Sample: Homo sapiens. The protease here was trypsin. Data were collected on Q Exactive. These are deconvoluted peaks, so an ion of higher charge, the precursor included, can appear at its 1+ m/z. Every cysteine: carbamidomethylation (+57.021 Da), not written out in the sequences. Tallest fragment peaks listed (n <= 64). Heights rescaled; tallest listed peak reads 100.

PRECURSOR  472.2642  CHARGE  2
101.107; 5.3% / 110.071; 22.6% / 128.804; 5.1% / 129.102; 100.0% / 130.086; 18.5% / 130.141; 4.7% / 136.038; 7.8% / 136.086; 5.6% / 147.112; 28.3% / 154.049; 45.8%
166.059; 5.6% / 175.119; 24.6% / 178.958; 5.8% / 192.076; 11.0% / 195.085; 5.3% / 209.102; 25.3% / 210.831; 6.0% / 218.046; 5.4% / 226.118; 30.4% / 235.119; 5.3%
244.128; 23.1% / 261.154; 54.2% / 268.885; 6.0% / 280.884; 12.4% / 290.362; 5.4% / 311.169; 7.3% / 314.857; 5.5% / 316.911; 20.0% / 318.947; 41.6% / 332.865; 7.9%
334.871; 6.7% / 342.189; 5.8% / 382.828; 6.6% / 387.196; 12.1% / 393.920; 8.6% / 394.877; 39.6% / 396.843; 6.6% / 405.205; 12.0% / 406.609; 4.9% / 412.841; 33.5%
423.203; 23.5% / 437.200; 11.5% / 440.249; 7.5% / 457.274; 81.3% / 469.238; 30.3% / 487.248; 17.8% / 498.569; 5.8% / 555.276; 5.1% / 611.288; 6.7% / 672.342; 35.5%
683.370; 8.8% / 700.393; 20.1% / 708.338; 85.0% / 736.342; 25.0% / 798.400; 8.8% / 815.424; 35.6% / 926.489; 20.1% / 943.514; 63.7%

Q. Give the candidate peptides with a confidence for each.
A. KDKDPVNK
Assignment confidence: secure, 99%

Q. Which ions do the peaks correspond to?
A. 147.11 = y(1) | 261.15 = y(2) | 457.27 = y(4) | 700.39 = y(6) | 815.42 = y(7) | 244.13 = b(2) | 487.25 = b(4) | 683.37 = b(6) | 342.19 = b(6)++ | 129.10 = y(1)-H2O | 130.09 = y(1)-NH3 | 440.25 = y(4)-NH3 | 555.28 = y(5)-NH3 | 798.40 = y(7)-NH3 | 226.12 = b(2)-H2O | 469.24 = b(4)-H2O | 235.12 = b(4)-H2O++ | 101.11 = a(1) | 943.51 = precursor | 311.17 = int PVN

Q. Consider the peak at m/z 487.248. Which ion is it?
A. The annotation at m/z 487.248 is b(4), which stands for the first 4 residues (KDKD), charge 1+.

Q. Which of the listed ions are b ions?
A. b2, b4 and b6.